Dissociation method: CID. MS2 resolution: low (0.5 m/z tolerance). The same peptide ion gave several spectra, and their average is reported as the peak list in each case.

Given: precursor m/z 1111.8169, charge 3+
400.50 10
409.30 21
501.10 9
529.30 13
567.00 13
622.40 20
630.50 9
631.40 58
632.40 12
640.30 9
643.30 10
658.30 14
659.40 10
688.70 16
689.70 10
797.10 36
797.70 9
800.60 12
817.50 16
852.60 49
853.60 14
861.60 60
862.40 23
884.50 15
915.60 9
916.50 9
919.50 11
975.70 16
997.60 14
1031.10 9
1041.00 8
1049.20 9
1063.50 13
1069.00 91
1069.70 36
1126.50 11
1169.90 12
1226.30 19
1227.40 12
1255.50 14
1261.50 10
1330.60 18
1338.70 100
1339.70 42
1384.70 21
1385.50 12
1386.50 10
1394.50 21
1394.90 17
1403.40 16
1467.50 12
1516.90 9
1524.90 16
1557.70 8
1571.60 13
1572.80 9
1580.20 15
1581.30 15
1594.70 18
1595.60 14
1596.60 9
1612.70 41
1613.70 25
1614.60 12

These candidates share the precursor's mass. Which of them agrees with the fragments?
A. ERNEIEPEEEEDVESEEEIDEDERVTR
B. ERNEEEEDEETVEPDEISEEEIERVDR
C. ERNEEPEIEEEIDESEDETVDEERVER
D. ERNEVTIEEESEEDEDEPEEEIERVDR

Choose C, ERNEEPEIEEEIDESEDETVDEERVER. Ion types: b and y; matched: 14 for A, 15 for B, 24 for C and 9 for D.

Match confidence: confident, 99%
Annotation: 817.50: y6 | 409.30: y6^2 | 567.00: y9^2 | 1261.50: y10 | 631.40: y10^2 | 797.10: y13^2 | 861.60: y14^2 | 975.70: y16^2 | 1338.70: y22^2 | 1403.40: y23^2 | 1524.90: y25^2 | 1069.00: y26^3 | 529.30: b4 | 658.30: b5 | 884.50: b7 | 997.60: b8 | 1126.50: b9 | 1255.50: b10 | 1384.70: b11 | 1612.70: b13 | 1580.20: b26^2 | 852.60: y14-18^2 | 640.30: b5-18 | 1385.50: b11 isotope | 1613.70: b13 isotope